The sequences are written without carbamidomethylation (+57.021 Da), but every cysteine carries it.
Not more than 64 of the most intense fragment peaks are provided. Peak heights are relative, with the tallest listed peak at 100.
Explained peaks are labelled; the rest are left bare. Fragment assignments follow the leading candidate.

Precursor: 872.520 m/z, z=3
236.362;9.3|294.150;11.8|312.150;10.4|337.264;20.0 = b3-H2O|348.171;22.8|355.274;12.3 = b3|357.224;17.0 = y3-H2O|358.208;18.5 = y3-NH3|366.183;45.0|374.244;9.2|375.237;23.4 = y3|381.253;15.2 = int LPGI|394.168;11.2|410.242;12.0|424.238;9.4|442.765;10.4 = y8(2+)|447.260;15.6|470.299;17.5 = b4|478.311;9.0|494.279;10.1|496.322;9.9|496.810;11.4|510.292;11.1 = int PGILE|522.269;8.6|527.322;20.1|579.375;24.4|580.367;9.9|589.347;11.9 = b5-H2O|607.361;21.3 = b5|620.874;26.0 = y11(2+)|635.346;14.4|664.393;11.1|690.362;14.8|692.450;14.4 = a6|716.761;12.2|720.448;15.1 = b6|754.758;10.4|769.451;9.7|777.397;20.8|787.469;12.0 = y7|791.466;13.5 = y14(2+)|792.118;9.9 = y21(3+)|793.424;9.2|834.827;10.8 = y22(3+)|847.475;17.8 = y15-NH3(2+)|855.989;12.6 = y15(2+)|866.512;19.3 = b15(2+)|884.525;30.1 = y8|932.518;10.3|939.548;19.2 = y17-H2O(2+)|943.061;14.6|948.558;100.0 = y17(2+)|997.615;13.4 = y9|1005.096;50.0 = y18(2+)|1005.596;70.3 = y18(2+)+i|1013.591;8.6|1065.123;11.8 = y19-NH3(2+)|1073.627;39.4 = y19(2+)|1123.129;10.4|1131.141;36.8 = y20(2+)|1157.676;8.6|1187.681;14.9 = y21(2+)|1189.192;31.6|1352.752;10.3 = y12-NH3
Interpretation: LKLDHLGKEVLESRLPGILELSR (99%)
Modified residues: none; Explained intensity: 62%; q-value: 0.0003; Order not fixed by the main ion series: G7-K8, V10-E12, S13-R14, G17-E20, L21-R23

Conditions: Cleaved with trypsin.